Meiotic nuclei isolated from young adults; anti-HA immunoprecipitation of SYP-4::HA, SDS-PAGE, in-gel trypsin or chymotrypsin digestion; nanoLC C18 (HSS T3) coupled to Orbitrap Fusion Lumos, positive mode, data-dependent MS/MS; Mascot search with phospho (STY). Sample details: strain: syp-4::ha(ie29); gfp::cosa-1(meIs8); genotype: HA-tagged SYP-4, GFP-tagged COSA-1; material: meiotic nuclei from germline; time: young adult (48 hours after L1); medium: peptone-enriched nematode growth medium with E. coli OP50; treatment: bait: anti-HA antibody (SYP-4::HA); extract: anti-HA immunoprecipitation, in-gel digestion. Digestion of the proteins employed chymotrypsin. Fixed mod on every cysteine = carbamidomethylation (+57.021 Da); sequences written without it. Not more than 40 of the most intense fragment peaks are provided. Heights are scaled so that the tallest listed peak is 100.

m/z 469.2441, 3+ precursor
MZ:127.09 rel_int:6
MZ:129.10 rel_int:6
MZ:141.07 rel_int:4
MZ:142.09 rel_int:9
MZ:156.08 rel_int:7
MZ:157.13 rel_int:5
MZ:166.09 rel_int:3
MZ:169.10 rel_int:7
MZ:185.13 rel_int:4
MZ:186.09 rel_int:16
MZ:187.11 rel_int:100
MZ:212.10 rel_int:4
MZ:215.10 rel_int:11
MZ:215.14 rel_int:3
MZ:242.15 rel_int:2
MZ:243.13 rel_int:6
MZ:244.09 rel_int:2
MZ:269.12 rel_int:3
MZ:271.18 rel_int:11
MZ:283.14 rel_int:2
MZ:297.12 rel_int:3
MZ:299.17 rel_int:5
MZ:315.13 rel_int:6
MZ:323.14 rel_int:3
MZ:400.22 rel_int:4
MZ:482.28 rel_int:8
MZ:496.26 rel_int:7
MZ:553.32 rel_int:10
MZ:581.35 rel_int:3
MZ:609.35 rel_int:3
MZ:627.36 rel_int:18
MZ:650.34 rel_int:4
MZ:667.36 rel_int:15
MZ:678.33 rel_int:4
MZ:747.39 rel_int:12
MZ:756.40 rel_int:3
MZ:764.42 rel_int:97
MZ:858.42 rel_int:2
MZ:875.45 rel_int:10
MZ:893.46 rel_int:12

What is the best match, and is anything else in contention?
DVGGALEPNAGRLH (prob. 99%)

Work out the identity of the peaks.
156.08 is y1; 157.13 is int(AL-CO); 185.13 is int(AL); 186.09 is int(NA); 187.11 is a2; 212.10 is int(PN); 215.10 is b2; 215.14 is int(LE-CO); 242.15 is int(GAL); 243.13 is int(LE); 283.14 is int(PNA); 299.17 is int(GGAL); 482.28 is y4; 496.26 is int(PNAGR); 553.32 is y5; 609.35 is int(PNAGRL); 650.34 is y6-NH3; 667.36 is y6; 747.39 is y7-NH3; 764.42 is y7; 875.45 is y8-H2O; 893.46 is y8

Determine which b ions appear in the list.
b2.

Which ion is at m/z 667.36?
m/z 667.36 = y6; the last 6 residues (NAGRLH), charge 1+.

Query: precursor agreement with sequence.
We calculate m/z 469.2443, so the error is -0.4 ppm.